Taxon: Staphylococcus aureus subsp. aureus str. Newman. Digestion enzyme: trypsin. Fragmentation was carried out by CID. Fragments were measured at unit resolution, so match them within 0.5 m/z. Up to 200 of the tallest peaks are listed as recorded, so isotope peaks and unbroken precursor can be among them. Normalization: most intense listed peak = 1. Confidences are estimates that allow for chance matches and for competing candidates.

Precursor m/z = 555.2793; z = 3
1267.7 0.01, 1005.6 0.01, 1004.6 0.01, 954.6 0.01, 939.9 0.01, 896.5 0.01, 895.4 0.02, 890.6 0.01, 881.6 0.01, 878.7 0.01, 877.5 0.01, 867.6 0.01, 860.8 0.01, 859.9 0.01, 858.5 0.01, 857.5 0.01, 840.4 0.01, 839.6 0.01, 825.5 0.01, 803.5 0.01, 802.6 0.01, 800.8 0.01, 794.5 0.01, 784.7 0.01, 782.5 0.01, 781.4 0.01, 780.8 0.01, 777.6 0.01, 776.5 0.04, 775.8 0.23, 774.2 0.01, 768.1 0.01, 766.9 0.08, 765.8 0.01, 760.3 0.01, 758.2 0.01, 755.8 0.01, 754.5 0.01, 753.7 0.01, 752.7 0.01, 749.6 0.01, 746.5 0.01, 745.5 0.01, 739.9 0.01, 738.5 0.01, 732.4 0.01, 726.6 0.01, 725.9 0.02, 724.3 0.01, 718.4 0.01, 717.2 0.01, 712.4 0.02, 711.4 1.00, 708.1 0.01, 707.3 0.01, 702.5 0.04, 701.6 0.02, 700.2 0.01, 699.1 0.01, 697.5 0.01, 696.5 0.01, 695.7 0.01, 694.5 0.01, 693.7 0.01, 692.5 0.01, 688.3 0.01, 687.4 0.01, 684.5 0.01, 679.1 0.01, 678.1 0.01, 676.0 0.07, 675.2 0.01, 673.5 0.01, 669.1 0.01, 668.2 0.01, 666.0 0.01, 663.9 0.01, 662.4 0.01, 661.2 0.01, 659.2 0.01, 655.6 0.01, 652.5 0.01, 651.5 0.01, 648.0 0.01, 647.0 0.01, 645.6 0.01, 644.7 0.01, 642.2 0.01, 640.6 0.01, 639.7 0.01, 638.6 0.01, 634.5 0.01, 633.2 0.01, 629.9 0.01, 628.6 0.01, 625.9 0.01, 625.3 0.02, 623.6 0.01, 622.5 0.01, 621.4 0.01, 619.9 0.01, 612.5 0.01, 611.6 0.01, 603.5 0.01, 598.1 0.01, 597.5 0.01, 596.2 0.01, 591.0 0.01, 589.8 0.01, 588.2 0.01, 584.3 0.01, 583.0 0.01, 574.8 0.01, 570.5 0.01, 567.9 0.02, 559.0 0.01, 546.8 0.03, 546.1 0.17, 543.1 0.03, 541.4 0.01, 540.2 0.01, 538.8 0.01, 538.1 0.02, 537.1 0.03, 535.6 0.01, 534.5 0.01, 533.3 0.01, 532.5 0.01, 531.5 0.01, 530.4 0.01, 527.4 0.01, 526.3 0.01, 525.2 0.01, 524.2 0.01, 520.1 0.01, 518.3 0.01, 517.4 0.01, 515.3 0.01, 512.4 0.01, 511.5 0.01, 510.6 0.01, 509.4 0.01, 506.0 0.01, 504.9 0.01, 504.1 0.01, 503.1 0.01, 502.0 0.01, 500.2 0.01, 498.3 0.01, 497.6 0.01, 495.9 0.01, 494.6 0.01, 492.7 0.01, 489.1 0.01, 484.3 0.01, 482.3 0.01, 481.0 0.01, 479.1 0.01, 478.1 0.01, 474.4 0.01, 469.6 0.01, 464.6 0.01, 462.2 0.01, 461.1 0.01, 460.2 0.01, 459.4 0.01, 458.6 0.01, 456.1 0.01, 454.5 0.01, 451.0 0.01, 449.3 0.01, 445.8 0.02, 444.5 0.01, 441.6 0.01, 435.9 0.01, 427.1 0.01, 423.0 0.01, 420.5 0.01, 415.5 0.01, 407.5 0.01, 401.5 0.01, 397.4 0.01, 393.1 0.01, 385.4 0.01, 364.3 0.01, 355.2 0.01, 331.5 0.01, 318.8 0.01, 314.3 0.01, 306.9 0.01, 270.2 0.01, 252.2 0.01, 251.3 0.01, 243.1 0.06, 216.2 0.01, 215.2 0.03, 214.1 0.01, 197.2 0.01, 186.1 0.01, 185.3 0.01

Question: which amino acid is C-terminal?
K, that is, lysine.

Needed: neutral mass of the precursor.
Result 1662.816 Da; calc: (m/z − 1.00728) × 3.

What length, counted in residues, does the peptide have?
14 residues in total.

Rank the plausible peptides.
IEATDEDIDK(+8)ELEK(+8), probability 0.99

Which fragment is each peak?
y12++ (711.4), y13++ (775.8), y13-H2O++ (766.9), y11++ (676.0), b2 (243.1), y12-H2O++ (702.5), a2 (215.2)

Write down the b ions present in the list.
b2.

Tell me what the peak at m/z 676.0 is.
Ion: y11++. m/z: 676.0. Corresponds to the last 11 residues (TDEDIDKELEK), charge 2+.

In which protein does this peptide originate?
Trigger factor (tig, A6QHK9), residues 372 to 385.